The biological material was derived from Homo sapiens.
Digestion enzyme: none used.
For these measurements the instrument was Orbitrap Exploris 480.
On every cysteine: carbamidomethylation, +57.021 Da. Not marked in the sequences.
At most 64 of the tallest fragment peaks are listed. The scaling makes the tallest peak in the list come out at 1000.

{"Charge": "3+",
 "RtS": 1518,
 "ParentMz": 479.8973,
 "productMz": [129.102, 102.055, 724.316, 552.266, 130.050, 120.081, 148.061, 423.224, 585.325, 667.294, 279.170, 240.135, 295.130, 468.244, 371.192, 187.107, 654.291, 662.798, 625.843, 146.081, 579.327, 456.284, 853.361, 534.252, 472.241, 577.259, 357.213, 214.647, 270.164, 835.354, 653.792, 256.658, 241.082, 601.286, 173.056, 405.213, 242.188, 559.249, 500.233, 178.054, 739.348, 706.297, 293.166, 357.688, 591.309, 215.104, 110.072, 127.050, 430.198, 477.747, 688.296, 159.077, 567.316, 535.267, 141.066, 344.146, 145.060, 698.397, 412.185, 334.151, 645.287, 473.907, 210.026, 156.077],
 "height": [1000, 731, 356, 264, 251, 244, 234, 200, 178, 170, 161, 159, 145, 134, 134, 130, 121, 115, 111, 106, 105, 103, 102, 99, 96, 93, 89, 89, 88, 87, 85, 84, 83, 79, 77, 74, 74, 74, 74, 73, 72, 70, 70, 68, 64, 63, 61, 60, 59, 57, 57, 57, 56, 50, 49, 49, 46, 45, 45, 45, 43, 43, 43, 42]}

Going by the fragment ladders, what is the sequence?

Precursor m/z 479.8973, charge 3+, neutral mass 1436.670 Da.

Reading the y ions from the C-terminus, with water plus a proton (19.018) as the start:
y1 148.061: +129.043 = E
y2 295.130: +147.069 = F
y3 423.224: +128.094 = K
y4 552.266: +129.042 = E
y5 667.294: +115.028 = D
y6 724.316: +57.022 = G
y7 853.361: +129.045 = E
The last y ion falls 584.32 short of MH+, which corresponds to a gap (residues unknown)

b ions in order from the N-terminus, measured from a proton (1.007):
b2 242.188: +241.181 = a gap, perhaps K + L/I
b3 357.213: +115.025 = D
b4 456.284: +99.071 = V
b5 585.325: +129.041 = E

From these steps alone: (241.181 Da)DVEEGDEKFE.

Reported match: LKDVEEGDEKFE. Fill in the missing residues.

LK weighs 241.179, for the gap of 241.181.
Peptide mass: 1436.667 Da (calculated).

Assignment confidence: almost certain
Interpreted peaks:
148.061 → y1
295.130 → y2
423.224 → y3
552.266 → y4
667.294 → y5
334.151 → y5^2
724.316 → y6
853.361 → y7
662.798 → y11^2
242.188 → b2
357.213 → b3
456.284 → b4
585.325 → b5
293.166 → b5^2
357.688 → b6^2
130.050 → y1-H2O
405.213 → y3-H2O
534.252 → y4-H2O
835.354 → y7-H2O
653.792 → y11-H2O^2
654.291 → y11-NH3^2
567.316 → b5-H2O
145.060 → GD-CO internal
173.056 → GD internal
187.107 → DV-CO internal
215.104 → DV internal
344.146 → DVE internal
472.241 → KDVE internal
102.055 → E immonium
120.081 → F immonium